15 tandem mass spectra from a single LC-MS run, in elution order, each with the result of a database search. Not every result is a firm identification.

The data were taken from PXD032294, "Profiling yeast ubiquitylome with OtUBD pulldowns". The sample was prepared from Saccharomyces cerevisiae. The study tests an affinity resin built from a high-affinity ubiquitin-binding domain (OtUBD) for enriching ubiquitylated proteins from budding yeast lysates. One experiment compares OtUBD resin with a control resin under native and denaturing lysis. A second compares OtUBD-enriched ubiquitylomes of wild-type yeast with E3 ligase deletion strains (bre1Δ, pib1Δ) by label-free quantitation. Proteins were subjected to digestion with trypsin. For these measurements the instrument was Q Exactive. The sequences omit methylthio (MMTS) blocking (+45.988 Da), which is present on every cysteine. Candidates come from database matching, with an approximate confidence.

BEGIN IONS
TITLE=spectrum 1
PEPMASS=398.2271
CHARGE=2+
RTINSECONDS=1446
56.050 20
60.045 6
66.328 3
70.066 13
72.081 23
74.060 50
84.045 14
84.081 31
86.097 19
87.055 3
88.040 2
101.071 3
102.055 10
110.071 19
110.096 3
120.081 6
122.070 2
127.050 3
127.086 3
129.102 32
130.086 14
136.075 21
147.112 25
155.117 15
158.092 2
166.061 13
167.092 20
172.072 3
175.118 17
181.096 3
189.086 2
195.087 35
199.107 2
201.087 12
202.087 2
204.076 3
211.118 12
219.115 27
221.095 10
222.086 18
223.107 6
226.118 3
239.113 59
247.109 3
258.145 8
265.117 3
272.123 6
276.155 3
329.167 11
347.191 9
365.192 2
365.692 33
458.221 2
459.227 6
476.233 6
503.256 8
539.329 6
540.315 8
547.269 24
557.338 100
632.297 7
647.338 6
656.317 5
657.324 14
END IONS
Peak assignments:
* 175.12 = y1 +R
* 557.34 = y5
* 239.11 = b2 +TH
* 219.12 = b4^2+ +PT
* 158.09 = y1-NH3
* 539.33 = y5-H2O
* 540.32 = y5-NH3
* 74.06 = a1
* 211.12 = a2
* 70.07 = imm(P)
* 86.10 = imm(L/I)
* 110.07 = imm(H)
Sequence: THPTIAR - 80%

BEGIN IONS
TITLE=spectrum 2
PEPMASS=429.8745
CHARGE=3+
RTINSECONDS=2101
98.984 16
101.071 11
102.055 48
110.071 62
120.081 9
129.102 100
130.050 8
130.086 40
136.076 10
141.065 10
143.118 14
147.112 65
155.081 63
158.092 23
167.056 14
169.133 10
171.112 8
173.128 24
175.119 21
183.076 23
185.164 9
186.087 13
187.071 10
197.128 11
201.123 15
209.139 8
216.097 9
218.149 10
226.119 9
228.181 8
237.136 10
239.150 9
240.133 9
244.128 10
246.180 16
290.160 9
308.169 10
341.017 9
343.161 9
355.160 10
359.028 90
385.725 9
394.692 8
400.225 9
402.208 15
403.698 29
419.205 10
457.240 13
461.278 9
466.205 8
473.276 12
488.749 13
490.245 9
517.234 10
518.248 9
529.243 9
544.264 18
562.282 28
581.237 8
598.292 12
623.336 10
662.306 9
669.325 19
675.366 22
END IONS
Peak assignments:
* 147.11 = y1 +K
* 598.29 = y5
* 669.33 = y6 +A
* 403.70 = y7^2+ +H
* 488.75 = y9^2+ +GI
* 183.08 = b2 +[Gln->pyro-Glu]-QA
* 129.10 = y1-H2O
* 130.09 = y1-NH3
* 394.69 = y7-H2O^2+
* 544.26 = y10-H2O^2+
* 155.08 = a2
* 308.17 = int. GIH
* 101.07 = imm(Q)
* 102.06 = imm(E)
* 110.07 = imm(H)
Sequence: [Gln->pyro-Glu]-QAEGIHAAENHK - 99%
Chemical formula: C54H82N18O19; Calculated mass: 1286.6004 Da; Error: +1.0 ppm; Explained intensity: 45%; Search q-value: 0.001; Protein: Uncharacterized protein YGR130C (YGR130C, P53278); Organism: Saccharomyces cerevisiae

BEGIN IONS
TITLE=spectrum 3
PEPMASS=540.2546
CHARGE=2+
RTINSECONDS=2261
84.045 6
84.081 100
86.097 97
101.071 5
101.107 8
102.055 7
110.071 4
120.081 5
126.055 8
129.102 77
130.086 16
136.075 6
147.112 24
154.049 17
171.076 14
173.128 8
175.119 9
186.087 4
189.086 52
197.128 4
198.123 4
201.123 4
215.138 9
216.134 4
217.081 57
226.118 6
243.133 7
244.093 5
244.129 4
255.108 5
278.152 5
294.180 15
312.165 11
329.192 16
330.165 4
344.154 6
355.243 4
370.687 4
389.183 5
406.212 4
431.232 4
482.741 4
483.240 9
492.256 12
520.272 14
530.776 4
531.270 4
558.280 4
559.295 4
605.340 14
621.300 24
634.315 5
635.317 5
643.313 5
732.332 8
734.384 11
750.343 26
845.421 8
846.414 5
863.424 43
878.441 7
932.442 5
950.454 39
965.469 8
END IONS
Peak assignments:
* 147.11 = y1 +K
* 278.15 = y2 +M
* 406.21 = y3 +Q
* 621.30 = y5 +TN
* 750.34 = y6 +E
* 863.42 = y7 +L
* 217.08 = b2 +SE
* 330.17 = b3 +L
* 129.10 = y1-H2O
* 130.09 = y1-NH3
* 389.18 = y3-NH3
* 732.33 = y6-H2O
* 845.42 = y7-H2O
* 189.09 = a2
* 215.14 = int. EL-CO
* 243.13 = int. EL
* 344.15 = int. TNQ
* 84.05 = imm(E-H2O)
* 84.08 = imm(K-NH3)
* 86.10 = imm(L/I)
* 101.07 = imm(Q)
* 101.11 = imm(K)
* 102.06 = imm(E)
Sequence: SELETNQMK - 99%
Chemical formula: C43H74N12O18S; Calculated mass: 1078.4965 Da; Error: -1.7 ppm; Explained intensity: 65%; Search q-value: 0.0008; Protein: ABC transporter ATP-binding protein ARB1 (ARB1, P40024); Organism: Saccharomyces cerevisiae

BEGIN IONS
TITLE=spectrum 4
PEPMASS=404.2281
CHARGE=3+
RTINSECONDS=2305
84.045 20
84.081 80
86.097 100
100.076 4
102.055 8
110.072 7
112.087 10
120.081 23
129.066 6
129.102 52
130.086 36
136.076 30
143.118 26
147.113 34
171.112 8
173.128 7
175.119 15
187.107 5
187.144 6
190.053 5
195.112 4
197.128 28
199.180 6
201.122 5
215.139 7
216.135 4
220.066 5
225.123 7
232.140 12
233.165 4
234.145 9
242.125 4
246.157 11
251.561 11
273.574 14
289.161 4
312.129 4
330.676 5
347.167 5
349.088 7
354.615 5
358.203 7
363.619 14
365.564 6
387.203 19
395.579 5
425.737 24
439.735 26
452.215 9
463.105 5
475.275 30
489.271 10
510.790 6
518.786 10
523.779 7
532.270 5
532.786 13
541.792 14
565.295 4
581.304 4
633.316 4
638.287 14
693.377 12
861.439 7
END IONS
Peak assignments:
* 147.11 = y1 +K
* 234.15 = y2 +S
* 358.20 = b6^2+
* 439.74 = b7^2+ +Y
* 489.27 = b8^2+ +V
* 532.79 = b9^2+ +S
* 129.10 = y1-H2O
* 130.09 = y1-NH3
* 216.14 = y2-H2O
* 565.30 = y5-H2O
* 861.44 = b7-NH3
* 523.78 = b9-H2O^2+
* 84.08 = imm(K-NH3)
* 112.09 = imm(R-NH3)
* 120.08 = imm(F)
* 136.08 = imm(Y)
Sequence: FRRPASYVSK - 90%
Chemical formula: C55H87N17O14; Calculated mass: 1209.6618 Da; Error: +0.5 ppm; Explained intensity: 39%; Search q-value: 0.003; Protein: Multifunctional protein URA2 (URA2, P07259); Organism: Saccharomyces cerevisiae

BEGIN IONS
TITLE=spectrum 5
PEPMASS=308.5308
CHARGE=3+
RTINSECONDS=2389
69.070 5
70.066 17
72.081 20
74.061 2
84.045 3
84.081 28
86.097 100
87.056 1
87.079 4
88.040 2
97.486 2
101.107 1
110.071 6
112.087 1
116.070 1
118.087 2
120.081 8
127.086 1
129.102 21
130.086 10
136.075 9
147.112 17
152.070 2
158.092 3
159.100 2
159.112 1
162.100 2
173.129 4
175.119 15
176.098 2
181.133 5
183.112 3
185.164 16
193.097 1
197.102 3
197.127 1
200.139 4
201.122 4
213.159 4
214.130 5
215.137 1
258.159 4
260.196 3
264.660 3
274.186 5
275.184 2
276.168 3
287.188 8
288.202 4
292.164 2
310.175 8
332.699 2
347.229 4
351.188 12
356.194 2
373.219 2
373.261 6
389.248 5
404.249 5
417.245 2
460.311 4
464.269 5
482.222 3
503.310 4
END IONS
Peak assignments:
* 147.11 = y1 +K
* 74.06 = y1^2+
* 260.20 = y2 +I
* 347.23 = y3 +S
* 460.31 = y4 +L
* 214.13 = b2 +GR
* 351.19 = b3 +H
* 176.10 = b3^2+
* 464.27 = b4 +I
* 332.70 = b6^2+ +LS
* 129.10 = y1-H2O
* 130.09 = y1-NH3
* 197.10 = b2-NH3
* 173.13 = int. LS-CO
* 183.11 = int. LS-H2O
* 201.12 = int. LS
* 84.08 = imm(K-NH3)
* 86.10 = imm(L/I)
* 101.11 = imm(K)
* 110.07 = imm(H)
* 112.09 = imm(R-NH3)
Sequence: GRHILSIK - 99%
Chemical formula: C41H74N14O10; Calculated mass: 922.5712 Da; Error: -0.7 ppm; Explained intensity: 54%; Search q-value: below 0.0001; Protein: Multifunctional protein URA2 (URA2, P07259); Organism: Saccharomyces cerevisiae

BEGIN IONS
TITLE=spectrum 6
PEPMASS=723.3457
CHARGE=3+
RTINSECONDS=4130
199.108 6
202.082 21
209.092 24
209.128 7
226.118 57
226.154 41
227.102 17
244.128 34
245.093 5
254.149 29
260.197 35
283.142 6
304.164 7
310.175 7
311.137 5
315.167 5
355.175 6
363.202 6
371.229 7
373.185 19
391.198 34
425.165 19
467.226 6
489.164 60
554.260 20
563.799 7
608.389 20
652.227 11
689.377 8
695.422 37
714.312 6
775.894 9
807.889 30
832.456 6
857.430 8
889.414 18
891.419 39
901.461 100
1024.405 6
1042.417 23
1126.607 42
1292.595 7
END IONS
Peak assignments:
* 260.20 = y2 +IK
* 689.38 = y6
* 901.46 = y8 +PD
* 1126.61 = y10 +PK
* 563.80 = y10^2+
* 807.89 = y14^2+
* 889.41 = y15^2+ +Y
* 244.13 = b2 +DK
* 391.20 = b3 +F
* 554.26 = b4 +Y
* 1042.42 = b8
* 371.23 = y3-H2O
* 226.12 = b2-H2O
* 227.10 = b2-NH3
* 373.19 = b3-H2O
* 1024.41 = b8-H2O
* 363.20 = a3
* 202.08 = int. SN
* 226.15 = int. PK
* 283.14 = int. FY-CO
* 311.14 = int. FY
* 489.16 = int. PEM[Oxidation]D
* 714.31 = int. PEM[Oxidation]DPK
Sequence: DKFYPEM[Oxidation]DPKPDSNVEIK - 90%
Chemical formula: C96H146N22O33S; Calculated mass: 2167.0143 Da; Error: +0.4 ppm; Explained intensity: 70%; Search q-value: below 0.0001; Protein: Homocitrate dehydratase, mitochondrial (ACO2, P39533); Organism: Saccharomyces cerevisiae

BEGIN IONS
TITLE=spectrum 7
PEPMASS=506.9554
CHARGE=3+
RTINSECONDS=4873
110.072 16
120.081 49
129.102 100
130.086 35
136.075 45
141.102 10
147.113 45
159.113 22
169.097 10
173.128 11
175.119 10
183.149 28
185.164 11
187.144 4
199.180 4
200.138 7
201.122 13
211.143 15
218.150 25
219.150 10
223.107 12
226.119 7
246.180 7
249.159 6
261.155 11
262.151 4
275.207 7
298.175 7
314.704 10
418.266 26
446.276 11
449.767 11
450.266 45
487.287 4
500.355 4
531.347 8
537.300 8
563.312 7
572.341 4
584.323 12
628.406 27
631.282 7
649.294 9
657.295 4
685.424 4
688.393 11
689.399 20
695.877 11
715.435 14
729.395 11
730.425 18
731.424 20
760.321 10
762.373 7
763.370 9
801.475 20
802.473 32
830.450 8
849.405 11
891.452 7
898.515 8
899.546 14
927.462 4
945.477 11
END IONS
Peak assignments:
* 147.11 = y1 +K
* 218.15 = y2 +A
* 418.27 = y4 +SI
* 531.35 = y5 +I
* 628.41 = y6 +P
* 314.70 = y6^2+
* 715.44 = y7 +S
* 830.45 = y8 +D
* 945.48 = y9 +D
* 537.30 = y10^2+ +K
* 695.88 = y13^2+ +GFL
* 446.28 = b4
* 689.40 = b6 +KD
* 891.45 = b8 +DS
* 129.10 = y1-H2O
* 130.09 = y1-NH3
* 200.14 = y2-H2O
* 201.12 = y2-NH3
* 927.46 = y9-H2O
* 169.10 = b2-NH3
* 298.18 = int. SPI
* 120.08 = imm(F)
Sequence: KGFLKDDSPISIAK - 99%
Chemical formula: C69H115N17O21; Calculated mass: 1517.8453 Da; Error: -0.6 ppm; Explained intensity: 47%; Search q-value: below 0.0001; Protein: ADP-ribosylation factor guanine nucleotide-exchange factor SEC7 (SEC7, P11075); Organism: Saccharomyces cerevisiae

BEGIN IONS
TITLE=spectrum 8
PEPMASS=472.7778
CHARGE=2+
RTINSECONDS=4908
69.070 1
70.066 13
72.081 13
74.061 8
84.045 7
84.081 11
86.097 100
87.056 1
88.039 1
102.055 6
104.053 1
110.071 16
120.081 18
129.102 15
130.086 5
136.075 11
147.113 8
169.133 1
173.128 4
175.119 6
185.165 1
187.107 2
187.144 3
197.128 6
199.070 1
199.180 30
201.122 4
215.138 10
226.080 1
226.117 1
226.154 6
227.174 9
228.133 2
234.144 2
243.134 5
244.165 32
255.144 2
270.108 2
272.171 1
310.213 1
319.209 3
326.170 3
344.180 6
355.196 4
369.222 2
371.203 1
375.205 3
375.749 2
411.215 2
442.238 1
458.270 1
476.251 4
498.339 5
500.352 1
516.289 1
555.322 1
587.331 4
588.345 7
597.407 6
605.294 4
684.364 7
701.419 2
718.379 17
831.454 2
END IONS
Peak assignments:
* 147.11 = y1 +K
* 244.17 = y2 +P
* 375.21 = y3 +M
* 476.25 = y4 +T
* 605.29 = y5 +E
* 718.38 = y6 +L
* 831.45 = y7 +I
* 227.17 = b2 +II
* 129.10 = y1-H2O
* 130.09 = y1-NH3
* 226.15 = y2-H2O
* 199.18 = a2
* 215.14 = int. LE-CO
* 243.13 = int. LE
* 326.17 = int. LET-H2O
* 344.18 = int. LET
* 70.07 = imm(P)
* 74.06 = imm(T)
* 84.05 = imm(E-H2O)
* 84.08 = imm(K-NH3)
* 86.10 = imm(L/I)
* 102.06 = imm(E)
* 104.05 = imm(M)
Sequence: IILETMPK - 99%
Chemical formula: C43H77N9O12S; Calculated mass: 943.5412 Da; Error: -0.2 ppm; Explained intensity: 67%; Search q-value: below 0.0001; Protein: AP-1 complex subunit gamma-1 (APL4, Q12028); Organism: Saccharomyces cerevisiae

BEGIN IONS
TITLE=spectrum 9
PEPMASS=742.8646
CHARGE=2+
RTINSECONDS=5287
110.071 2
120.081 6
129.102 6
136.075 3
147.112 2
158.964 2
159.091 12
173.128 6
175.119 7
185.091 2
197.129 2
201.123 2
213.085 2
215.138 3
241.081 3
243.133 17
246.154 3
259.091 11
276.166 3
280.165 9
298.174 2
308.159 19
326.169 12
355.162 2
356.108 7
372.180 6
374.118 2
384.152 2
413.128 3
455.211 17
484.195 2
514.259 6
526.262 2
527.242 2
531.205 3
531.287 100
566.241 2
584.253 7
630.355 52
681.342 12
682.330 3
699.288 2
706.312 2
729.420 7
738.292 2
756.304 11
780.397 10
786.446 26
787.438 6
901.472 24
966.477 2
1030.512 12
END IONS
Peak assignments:
* 175.12 = y1 +R
* 246.15 = y2 +A
* 531.29 = y5 +PST
* 630.36 = y6 +V
* 729.42 = y7 +V
* 786.45 = y8 +G
* 901.47 = y9 +D
* 1030.51 = y10 +E
* 213.09 = b2 +[Gln->pyro-Glu]-QT
* 326.17 = b3 +L
* 455.21 = b4 +E
* 584.25 = b5 +E
* 699.29 = b6 +D
* 756.30 = b7 +G
* 514.26 = y5-NH3
* 308.16 = b3-H2O
* 566.24 = b5-H2O
* 738.29 = b7-H2O
* 185.09 = a2
* 298.17 = a3
* 197.13 = int. VP
* 215.14 = int. TL
* 241.08 = int. EE-H2O
* 243.13 = int. LE
* 259.09 = int. EE
* 356.11 = int. EED-H2O
* 374.12 = int. EED
Sequence: [Gln->pyro-Glu]-QTLEEDGVVPSTAR - 99%
Chemical formula: C62H101N17O25; Calculated mass: 1483.7155 Da; Error: -0.5 ppm; Explained intensity: 76%; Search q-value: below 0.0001; Protein: 3-hydroxy-3-methylglutaryl-coenzyme A reductase 1 (HMG1, P12683); Organism: Saccharomyces cerevisiae

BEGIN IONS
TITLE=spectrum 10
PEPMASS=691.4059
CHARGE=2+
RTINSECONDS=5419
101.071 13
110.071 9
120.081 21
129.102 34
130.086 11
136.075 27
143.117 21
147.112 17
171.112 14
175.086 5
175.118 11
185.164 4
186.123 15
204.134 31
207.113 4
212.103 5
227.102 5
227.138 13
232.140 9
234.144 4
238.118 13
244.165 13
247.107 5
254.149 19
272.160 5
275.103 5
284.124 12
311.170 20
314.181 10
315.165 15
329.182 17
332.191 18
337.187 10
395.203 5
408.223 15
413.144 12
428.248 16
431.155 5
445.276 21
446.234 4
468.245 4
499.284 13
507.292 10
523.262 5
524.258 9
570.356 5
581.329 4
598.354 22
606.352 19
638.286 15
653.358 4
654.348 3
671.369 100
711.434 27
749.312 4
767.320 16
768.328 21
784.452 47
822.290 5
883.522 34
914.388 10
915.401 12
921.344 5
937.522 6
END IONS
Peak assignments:
* 147.11 = y1 +K
* 244.17 = y2 +P
* 671.37 = y6
* 784.45 = y7 +I
* 598.35 = b6
* 711.43 = b7 +I
* 129.10 = y1-H2O
* 130.09 = y1-NH3
* 227.14 = y2-NH3
* 653.36 = y6-H2O
* 654.35 = y6-NH3
* 468.25 = b5-NH3
* 581.33 = b6-NH3
* 570.36 = a6
* 315.17 = int. NLS
* 101.07 = imm(Q)
Sequence: ANLSVLIADQLPK - 85%
Chemical formula: C62H108N16O19; Calculated mass: 1380.7977 Da; Error: -0.3 ppm; Explained intensity: 36%; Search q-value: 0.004; Protein: Peptide transporter PTR2 (PTR2, P32901); Organism: Saccharomyces cerevisiae

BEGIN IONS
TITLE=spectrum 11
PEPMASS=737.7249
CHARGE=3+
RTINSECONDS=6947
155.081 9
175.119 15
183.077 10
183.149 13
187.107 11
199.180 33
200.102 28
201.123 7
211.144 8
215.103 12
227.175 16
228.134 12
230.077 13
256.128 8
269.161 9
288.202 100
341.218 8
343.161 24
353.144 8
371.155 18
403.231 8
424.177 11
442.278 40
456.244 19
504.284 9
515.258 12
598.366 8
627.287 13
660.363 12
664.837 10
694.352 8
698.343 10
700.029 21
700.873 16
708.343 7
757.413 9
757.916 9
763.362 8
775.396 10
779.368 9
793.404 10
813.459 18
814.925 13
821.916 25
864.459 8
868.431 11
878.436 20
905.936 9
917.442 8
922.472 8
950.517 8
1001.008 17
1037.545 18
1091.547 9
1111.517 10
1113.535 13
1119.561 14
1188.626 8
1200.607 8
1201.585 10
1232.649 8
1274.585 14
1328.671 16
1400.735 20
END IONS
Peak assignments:
* 175.12 = y1 +R
* 288.20 = y2 +I
* 442.28 = y4 +PG
* 598.37 = y6 +GV
* 813.46 = y8 +SQ
* 950.52 = y9 +H
* 1037.55 = y10 +S
* 1200.61 = y11 +Y
* 1328.67 = y13 +GA
* 664.84 = y13^2+
* 793.40 = y16^2+ +GSI
* 821.92 = y17^2+ +G
* 700.03 = y21^3+
* 227.18 = b2 +LL
* 341.22 = b3 +N
* 456.24 = b4 +D
* 199.18 = a2
* 228.13 = int. IGG
* 343.16 = int. LND
Sequence: LLNDIGGSIGAYSHSQGVPGIR - 99%
Chemical formula: C96H155N29O31; Calculated mass: 2210.1444 Da; Error: +3.8 ppm; Explained intensity: 45%; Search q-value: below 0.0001; Protein: Inactive alanine aminotransferase (ALT2, P52892); Organism: Saccharomyces cerevisiae

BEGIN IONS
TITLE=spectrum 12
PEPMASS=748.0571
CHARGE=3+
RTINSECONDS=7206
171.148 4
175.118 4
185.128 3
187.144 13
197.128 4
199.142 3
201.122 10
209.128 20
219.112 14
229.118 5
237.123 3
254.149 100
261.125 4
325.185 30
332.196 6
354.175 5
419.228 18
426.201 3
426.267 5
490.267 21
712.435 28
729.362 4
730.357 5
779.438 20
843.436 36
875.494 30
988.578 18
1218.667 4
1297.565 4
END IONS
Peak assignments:
* 490.27 = y4
* 843.44 = y7 +PQQ
* 712.44 = b6
* 875.49 = b7 +Y
* 988.58 = b8 +L
* 426.27 = y4-CH4SO
* 237.12 = y4-NH3^2+
* 729.36 = y6-NH3
* 779.44 = y7-CH4SO
* 354.18 = int. PQQ
Sequence: RIDTLLYLM[Oxidation]TYPQQPM[Oxidation]VK - 90%
Chemical formula: C101H164N24O29S2; Calculated mass: 2241.1537 Da; Error: -1.9 ppm; Explained intensity: 40%; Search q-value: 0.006; Protein: DNA-directed RNA polymerase III subunit RPC2 (RET1, P22276); Organism: Saccharomyces cerevisiae

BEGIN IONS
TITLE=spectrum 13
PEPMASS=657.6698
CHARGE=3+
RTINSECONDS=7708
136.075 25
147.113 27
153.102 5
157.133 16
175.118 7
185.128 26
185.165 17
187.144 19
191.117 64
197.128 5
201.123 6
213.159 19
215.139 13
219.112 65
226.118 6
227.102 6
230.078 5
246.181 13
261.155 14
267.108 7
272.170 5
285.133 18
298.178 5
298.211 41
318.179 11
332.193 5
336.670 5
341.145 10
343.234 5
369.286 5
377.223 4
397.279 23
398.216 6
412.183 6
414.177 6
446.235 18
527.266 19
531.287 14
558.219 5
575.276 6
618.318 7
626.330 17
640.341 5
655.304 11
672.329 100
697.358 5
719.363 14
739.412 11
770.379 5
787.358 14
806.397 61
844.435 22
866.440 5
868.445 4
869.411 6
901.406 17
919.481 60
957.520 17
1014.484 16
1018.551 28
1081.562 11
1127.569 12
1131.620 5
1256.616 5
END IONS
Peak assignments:
* 147.11 = y1 +K
* 261.16 = y2 +N
* 332.19 = y3 +A
* 446.24 = y4 +N
* 575.28 = y5 +E
* 672.33 = y6 +P
* 336.67 = y6^2+
* 787.36 = y7 +D
* 901.41 = y8 +N
* 1014.48 = y9 +L
* 1127.57 = y10 +I
* 1256.62 = y11 +E
* 219.11 = b2 +FA
* 318.18 = b3 +V
* 844.44 = b7
* 957.52 = b8 +I
* 655.30 = y6-NH3
* 868.45 = y15-NH3^2+
* 191.12 = a2
* 185.17 = int. VI-CO
* 213.16 = int. VI
* 227.10 = int. PE
* 230.08 = int. ND
* 267.11 = int. HE
* 285.13 = int. FH
* 341.15 = int. PEN
* 398.22 = int. IFH
* 412.18 = int. PENA
* 414.18 = int. FHE
Sequence: FAVIFHEILNDPENANK - 99%
Chemical formula: C90H135N23O27; Calculated mass: 1969.9898 Da; Error: -1.1 ppm; Explained intensity: 51%; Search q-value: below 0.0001; Protein: Tyrosine-protein phosphatase CDC14 (CDC14, Q00684); Organism: Saccharomyces cerevisiae

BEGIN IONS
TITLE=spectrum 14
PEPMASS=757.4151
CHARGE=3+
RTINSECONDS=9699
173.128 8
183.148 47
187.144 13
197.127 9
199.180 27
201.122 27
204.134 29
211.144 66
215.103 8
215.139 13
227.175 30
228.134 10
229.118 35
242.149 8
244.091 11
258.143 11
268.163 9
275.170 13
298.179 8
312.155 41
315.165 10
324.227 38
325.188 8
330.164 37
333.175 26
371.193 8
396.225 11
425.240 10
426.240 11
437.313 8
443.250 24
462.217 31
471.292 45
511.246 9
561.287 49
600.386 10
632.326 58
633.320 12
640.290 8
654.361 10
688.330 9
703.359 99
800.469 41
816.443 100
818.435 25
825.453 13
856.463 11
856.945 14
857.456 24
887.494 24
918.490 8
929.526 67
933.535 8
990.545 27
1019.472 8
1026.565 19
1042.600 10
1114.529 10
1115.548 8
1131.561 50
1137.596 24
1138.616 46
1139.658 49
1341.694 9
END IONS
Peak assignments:
* 204.13 = y2 +GK
* 333.18 = y3 +E
* 462.22 = y4 +E
* 561.29 = y5 +V
* 632.33 = y6 +A
* 703.36 = y7 +A
* 929.53 = y9 +LL
* 1042.60 = y10 +L
* 1139.66 = y11 +P
* 215.10 = b2 +VD
* 371.19 = b4 +VG
* 688.33 = b7 +M[Oxidation]GI
* 816.44 = b8 +K
* 1131.56 = b11 +DSL
* 1341.69 = b13 +PL
* 315.17 = y3-H2O
* 511.25 = b6-CH4SO
* 1114.53 = b11-NH3
* 173.13 = int. SL-CO
* 183.15 = int. LP-CO
* 199.18 = int. LL-CO
* 201.12 = int. SL
* 211.14 = int. LP
* 227.18 = int. LL
* 229.12 = int. VE
* 242.15 = int. AAV
* 324.23 = int. LPL
* 437.31 = int. LPLL
Sequence: VDVGM[Oxidation]GIKDSLPLLLAAVEEGK - 99%
Chemical formula: C100H172N24O33S; Calculated mass: 2269.2239 Da; Error: -0.2 ppm; Explained intensity: 60%; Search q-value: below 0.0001; Protein: Multifunctional protein URA2 (URA2, P07259); Organism: Saccharomyces cerevisiae

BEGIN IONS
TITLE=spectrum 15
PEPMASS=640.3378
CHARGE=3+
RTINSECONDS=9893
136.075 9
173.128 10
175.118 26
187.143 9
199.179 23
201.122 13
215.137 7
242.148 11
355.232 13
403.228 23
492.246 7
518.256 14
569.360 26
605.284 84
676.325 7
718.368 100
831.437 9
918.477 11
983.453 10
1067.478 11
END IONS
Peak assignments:
* 175.12 = y1 +R
* 403.23 = y3 +VE
* 518.26 = y4 +D
* 605.28 = y5 +S
* 718.37 = y6 +I
* 918.48 = y8 +SI
* 1067.48 = y9 +C
* 355.23 = b3 +LIQ
* 569.36 = b5 +LT
* 199.18 = a2
* 173.13 = int. SI-CO
* 187.14 = int. LT-CO
* 201.12 = int. SI
* 215.14 = int. LT
* 242.15 = int. IQ
Sequence: LIQLTPSVCSIISDVER - 99%
Chemical formula: C82H143N21O27S2; Calculated mass: 1917.9904 Da; Error: +0.6 ppm; Explained intensity: 90%; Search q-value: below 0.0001; Protein: Copper-transporting ATPase (CCC2, P38995); Organism: Saccharomyces cerevisiae